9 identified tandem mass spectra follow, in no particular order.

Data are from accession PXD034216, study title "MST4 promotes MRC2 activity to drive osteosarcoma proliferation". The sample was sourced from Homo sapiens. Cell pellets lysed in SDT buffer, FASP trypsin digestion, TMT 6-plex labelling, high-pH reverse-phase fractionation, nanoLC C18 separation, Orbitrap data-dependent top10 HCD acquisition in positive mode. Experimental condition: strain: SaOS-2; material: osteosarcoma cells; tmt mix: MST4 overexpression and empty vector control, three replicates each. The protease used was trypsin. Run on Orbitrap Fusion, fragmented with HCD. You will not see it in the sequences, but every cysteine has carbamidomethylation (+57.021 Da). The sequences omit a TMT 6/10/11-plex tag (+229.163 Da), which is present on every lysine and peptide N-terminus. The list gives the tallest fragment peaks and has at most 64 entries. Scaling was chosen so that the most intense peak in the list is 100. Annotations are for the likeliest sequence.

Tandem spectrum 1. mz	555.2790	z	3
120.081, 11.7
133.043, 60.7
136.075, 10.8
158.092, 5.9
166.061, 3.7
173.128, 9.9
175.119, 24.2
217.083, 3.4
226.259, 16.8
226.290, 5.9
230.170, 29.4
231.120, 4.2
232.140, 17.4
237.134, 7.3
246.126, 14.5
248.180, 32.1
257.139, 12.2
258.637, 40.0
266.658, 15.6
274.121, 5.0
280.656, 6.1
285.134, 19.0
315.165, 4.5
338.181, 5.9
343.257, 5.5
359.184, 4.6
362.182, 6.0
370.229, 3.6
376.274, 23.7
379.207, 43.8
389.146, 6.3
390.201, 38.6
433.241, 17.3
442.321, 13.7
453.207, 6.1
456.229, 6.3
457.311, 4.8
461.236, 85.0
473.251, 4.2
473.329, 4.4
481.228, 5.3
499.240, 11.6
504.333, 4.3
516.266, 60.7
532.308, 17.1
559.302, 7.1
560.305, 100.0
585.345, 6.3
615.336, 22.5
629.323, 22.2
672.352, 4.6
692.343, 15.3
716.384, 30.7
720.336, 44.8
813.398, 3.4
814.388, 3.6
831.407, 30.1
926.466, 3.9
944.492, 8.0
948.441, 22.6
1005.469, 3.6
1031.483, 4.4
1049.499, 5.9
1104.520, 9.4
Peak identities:
- 175.119: y1
- 232.140: y2
- 379.207: y3
- 516.266: y4
- 258.637: y4^2
- 615.336: y5
- 716.384: y6
- 831.407: y7
- 944.492: y8
- 1104.520: y9
- 390.201: b1
- 461.236: b2
- 560.305: b3
- 720.336: b4
- 948.441: b6
- 1049.499: b7
- 158.092: y1-17
- 362.182: y3-17
- 499.240: y4-17
- 813.398: y7-18
- 814.388: y7-17
- 1031.483: b7-18
- 433.241: a2
- 532.308: a3
- 692.343: a4
- 217.083: internal-DT
- 237.134: internal-VH
- 246.126: internal-CL-28
- 257.139: internal-HF-28
- 274.121: internal-CL
- 285.134: internal-HF
- 338.181: internal-TVH
- 389.146: internal-CLD
- 453.207: internal-DTVH
- 120.081: imm F
- 133.043: imm C(cam)
- 230.170: tag ion
Sequence: CAVCLDTVHFGR
Reliability: secure, 99%
Chemical formula: C68[13C]4H115N20[15N]O20S2

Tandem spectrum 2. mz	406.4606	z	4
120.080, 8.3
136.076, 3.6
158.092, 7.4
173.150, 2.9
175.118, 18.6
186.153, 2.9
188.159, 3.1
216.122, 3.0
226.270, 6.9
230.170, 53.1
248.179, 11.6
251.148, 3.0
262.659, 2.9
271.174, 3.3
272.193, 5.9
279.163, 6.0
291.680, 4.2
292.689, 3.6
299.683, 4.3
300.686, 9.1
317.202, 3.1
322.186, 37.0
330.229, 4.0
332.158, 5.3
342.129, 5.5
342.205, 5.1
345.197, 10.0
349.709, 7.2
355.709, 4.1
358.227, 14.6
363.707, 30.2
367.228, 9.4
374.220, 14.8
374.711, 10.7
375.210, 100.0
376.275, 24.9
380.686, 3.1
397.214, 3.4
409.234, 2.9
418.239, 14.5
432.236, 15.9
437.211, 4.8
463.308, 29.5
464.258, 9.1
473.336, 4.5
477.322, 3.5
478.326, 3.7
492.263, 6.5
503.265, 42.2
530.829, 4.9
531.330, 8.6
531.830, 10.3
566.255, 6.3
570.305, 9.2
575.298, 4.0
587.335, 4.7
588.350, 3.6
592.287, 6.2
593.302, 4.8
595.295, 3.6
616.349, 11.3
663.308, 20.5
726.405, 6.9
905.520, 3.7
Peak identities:
- 175.118: y1
- 322.186: y2
- 437.211: y3
- 566.255: y4
- 663.308: y5
- 332.158: y5^2
- 380.686: y6^2
- 358.227: b1
- 570.305: b3
- 726.405: b4
- 363.707: b4^2
- 432.236: b5^2
- 158.092: y1-17
- 330.229: a1
- 342.129: internal-PED
- 120.080: imm F
- 230.170: tag ion
Sequence: QPDRHPPEDFR
Reliability: secure, 99%
Chemical formula: C68[13C]4H108N21[15N]O21

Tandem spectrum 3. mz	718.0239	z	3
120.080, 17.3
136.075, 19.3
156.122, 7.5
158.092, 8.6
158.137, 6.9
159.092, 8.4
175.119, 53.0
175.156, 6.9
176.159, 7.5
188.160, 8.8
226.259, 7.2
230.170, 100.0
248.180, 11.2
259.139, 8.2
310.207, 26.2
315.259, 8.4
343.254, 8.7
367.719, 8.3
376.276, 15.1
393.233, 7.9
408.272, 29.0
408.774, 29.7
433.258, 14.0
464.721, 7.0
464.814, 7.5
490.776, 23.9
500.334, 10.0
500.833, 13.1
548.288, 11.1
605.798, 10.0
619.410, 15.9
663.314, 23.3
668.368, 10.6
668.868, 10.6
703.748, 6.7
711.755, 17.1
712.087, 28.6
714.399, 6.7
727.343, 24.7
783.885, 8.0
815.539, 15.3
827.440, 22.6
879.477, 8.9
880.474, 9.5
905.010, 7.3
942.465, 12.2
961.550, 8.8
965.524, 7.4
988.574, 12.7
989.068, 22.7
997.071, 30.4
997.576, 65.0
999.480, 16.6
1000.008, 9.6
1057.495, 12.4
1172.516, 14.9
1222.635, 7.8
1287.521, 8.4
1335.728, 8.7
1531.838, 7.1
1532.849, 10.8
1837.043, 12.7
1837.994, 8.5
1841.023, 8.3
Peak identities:
- 175.119: y1
- 827.440: y6
- 942.465: y7
- 1057.495: y8
- 1172.516: y9
- 393.233: b1
- 433.258: b3^2
- 490.776: b4^2
- 548.288: b5^2
- 605.798: b6^2
- 663.314: b7^2
- 727.343: b8^2
- 783.885: b9^2
- 158.092: y1-17
- 259.139: y2-17
- 120.080: imm F
- 136.075: imm Y
- 230.170: tag ion
Sequence: YKDDDDDQLFYTR
Reliability: secure, 99%
Chemical formula: C90[13C]8H144N20[15N]2O32

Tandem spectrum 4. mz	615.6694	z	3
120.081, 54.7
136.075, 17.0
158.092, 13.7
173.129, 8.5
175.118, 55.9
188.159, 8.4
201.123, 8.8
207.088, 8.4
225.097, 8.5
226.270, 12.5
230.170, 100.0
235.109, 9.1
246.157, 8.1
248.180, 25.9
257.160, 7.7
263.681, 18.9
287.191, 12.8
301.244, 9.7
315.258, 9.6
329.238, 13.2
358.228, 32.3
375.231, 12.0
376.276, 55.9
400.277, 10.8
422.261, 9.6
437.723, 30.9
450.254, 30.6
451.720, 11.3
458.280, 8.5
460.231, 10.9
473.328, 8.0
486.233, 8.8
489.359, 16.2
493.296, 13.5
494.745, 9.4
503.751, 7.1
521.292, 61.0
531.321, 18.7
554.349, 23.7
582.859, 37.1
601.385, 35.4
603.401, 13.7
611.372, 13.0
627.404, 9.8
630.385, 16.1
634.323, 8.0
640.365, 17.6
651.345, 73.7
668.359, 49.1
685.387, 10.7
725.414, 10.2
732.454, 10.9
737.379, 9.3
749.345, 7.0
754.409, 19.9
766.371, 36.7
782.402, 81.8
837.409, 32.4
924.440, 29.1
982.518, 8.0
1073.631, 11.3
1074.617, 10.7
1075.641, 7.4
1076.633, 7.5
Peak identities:
- 376.276: y1
- 489.359: y2
- 603.401: y3
- 358.228: b1
- 554.349: b3
- 611.372: b4
- 725.414: b5
- 982.518: b7
- 230.170: tag ion
Sequence: QPVGNQEMENLK
Reliability: probable, 90%
Chemical formula: C73[13C]8H135N19[15N]2O25S

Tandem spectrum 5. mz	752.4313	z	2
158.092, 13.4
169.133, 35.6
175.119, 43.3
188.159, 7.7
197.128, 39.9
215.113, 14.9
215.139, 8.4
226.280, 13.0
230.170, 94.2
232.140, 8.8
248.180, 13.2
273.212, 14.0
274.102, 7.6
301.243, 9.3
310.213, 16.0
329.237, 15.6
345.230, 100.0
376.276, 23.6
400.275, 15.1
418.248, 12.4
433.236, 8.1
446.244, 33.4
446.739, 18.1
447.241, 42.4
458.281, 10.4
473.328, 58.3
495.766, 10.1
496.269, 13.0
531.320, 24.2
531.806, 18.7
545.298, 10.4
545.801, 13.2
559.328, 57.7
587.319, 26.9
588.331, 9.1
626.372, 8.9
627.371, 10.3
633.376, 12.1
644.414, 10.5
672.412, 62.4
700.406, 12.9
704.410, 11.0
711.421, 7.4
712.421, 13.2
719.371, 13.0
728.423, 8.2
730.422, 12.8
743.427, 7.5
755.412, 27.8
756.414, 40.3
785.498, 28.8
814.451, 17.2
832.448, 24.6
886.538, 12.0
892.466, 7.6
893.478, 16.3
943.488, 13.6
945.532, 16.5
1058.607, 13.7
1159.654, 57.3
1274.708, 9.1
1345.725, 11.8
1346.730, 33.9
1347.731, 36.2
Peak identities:
- 175.119: y1
- 232.140: y2
- 345.230: y3
- 719.371: y7
- 832.448: y8
- 945.532: y9
- 1058.607: y10
- 446.244: b2
- 559.328: b3
- 672.412: b4
- 785.498: b5
- 886.538: b6
- 1159.654: b9
- 158.092: y1-17
- 215.113: y2-17
- 814.451: y8-18
- 418.248: a2
- 644.414: a4
- 743.427: precursor-18^2
- 274.102: internal-TGD
- 230.170: tag ion
Sequence: DTLILTTGDIGR
Reliability: secure, 99%
Chemical formula: C62[13C]4H115N16[15N]O22

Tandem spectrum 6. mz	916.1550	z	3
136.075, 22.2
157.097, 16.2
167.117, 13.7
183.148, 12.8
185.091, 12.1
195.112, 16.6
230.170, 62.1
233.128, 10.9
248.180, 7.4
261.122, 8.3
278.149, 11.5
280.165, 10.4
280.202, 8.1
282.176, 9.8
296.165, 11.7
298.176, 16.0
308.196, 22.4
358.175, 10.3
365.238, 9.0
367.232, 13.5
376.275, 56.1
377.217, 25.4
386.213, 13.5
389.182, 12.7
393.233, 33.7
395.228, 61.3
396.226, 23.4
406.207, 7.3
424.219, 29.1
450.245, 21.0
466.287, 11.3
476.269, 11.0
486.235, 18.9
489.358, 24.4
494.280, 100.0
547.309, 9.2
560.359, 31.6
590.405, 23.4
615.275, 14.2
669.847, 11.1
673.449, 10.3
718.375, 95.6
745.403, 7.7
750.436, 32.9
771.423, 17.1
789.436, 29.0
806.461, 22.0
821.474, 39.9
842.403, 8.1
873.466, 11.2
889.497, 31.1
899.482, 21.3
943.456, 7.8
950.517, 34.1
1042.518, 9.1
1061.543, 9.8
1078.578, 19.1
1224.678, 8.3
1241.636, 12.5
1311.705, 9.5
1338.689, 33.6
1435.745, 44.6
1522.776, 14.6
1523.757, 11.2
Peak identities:
- 376.275: y1
- 489.358: y2
- 590.405: y3
- 750.436: y4
- 821.474: y5
- 950.517: y6
- 1078.578: y7
- 1241.636: y8
- 1338.689: y9
- 669.847: y9^2
- 1435.745: y10
- 718.375: y10^2
- 1522.776: y11
- 393.233: b1
- 494.280: b2
- 789.436: b5
- 1224.678: b9
- 1311.705: b10
- 1061.543: y7-17
- 476.269: b2-18
- 771.423: b5-18
- 899.482: b6-18
- 365.238: a1
- 466.287: a2
- 157.097: internal-SP-28
- 167.117: internal-PP-28
- 185.091: internal-SP
- 195.112: internal-PP
- 233.128: internal-PY-28
- 261.122: internal-PY
- 280.165: internal-PIS-18
- 298.176: internal-PIS
- 308.196: internal-PPI
- 358.175: internal-PPY
- 389.182: internal-PYQ
- 395.228: internal-PPIS
- 424.219: internal-PPTQ
- 486.235: internal-PPYQ
- 615.275: internal-PPYQE
- 136.075: imm Y
- 230.170: tag ion
Sequence: YTPPTQPPISPPYQEACTLK
Reliability: secure, 99%
Chemical formula: C120[13C]8H198N26[15N]2O36S

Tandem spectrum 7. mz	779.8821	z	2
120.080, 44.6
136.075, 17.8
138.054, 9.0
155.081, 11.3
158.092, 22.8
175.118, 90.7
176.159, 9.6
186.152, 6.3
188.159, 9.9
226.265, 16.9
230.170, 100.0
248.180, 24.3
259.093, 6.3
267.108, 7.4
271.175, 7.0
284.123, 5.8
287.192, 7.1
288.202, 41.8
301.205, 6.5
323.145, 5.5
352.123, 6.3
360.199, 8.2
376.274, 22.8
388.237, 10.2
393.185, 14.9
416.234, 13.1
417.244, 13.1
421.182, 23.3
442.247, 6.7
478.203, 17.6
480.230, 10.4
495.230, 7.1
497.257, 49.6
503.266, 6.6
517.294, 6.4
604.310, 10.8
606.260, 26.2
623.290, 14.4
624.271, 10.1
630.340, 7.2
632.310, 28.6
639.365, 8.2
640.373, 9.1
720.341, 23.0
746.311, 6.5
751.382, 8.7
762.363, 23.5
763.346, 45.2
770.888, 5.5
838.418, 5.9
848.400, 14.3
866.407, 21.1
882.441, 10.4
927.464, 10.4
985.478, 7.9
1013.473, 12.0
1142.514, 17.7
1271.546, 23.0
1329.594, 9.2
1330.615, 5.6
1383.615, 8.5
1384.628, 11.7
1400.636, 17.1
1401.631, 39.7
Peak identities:
- 175.118: y1
- 288.202: y2
- 417.244: y3
- 927.464: y7
- 287.192: b1
- 416.234: b2
- 503.266: b3
- 632.310: b4
- 866.407: b6
- 1013.473: b7
- 1142.514: b8
- 1271.546: b9
- 1384.628: b10
- 158.092: y1-17
- 271.175: y2-17
- 848.400: b6-18
- 388.237: a2
- 604.310: a4
- 838.418: a6
- 985.478: a7
- 770.888: precursor-18^2
- 120.080: imm F
- 230.170: tag ion
Sequence: GESEFSFEELR
Reliability: secure, 99%
Chemical formula: C66[13C]4H104N15[15N]O24

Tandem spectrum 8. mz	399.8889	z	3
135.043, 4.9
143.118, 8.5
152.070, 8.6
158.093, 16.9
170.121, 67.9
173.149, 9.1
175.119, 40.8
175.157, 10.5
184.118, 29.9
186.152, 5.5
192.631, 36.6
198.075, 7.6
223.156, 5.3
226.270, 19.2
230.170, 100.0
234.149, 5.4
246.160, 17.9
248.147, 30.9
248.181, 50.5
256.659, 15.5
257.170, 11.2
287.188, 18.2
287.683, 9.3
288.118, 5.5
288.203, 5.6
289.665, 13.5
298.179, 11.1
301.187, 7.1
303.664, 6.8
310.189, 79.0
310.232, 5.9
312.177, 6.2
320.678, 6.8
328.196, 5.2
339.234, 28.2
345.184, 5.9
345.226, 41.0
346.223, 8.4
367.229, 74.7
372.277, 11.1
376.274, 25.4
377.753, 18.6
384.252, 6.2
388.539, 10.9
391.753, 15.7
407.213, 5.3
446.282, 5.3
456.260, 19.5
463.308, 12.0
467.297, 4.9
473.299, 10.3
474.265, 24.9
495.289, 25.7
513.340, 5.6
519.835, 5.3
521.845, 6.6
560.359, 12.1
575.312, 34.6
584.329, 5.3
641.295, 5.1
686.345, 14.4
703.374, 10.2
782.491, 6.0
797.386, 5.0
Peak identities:
- 175.119: y1
- 288.203: y2
- 345.226: y3
- 474.265: y4
- 575.312: y5
- 703.374: y6
- 367.229: b1
- 184.118: b1^2
- 495.289: b2
- 248.147: b2^2
- 312.177: b3^2
- 158.093: y1-17
- 328.196: y3-17
- 456.260: y4-18
- 686.345: y6-17
- 407.213: y7-18^2
- 303.664: b3-17^2
- 339.234: a1
- 467.297: a2
- 288.118: internal-TEG
- 230.170: tag ion
Sequence: HQQTEGLR
Reliability: secure, 99%
Chemical formula: C47[13C]4H85N16[15N]O16

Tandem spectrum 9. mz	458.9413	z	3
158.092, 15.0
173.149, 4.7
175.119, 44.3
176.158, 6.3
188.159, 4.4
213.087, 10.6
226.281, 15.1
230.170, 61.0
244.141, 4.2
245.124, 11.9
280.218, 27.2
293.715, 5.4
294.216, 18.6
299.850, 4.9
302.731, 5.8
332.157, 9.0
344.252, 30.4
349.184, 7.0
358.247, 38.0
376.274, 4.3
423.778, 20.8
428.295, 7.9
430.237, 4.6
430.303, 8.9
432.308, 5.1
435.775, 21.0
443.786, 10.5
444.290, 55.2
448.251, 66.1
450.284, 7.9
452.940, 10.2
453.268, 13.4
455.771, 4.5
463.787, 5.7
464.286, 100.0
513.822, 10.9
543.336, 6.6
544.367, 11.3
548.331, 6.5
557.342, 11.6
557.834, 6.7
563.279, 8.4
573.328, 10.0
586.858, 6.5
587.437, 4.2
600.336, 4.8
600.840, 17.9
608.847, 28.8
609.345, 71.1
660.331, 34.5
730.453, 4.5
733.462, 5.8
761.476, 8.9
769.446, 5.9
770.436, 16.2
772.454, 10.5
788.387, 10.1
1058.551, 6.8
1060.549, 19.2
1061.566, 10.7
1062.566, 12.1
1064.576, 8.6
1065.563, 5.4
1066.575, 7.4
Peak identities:
- 175.119: y1
- 349.184: y3
- 448.251: y4
- 563.279: y5
- 660.331: y6
- 788.387: y7
- 587.437: b1
- 294.216: b1^2
- 358.247: b2^2
- 464.286: b4^2
- 513.822: b5^2
- 557.342: b6^2
- 158.092: y1-17
- 244.141: y2-18
- 245.124: y2-17
- 332.157: y3-17
- 430.237: y4-18
- 455.771: b4-17^2
- 548.331: b6-18^2
- 452.940: precursor-18^3
- 453.268: precursor-17^3
- 213.087: internal-PD
- 230.170: tag ion
Sequence: KQPDVSSR
Reliability: secure, 99%
Chemical formula: C53[13C]8H105N15[15N]2O18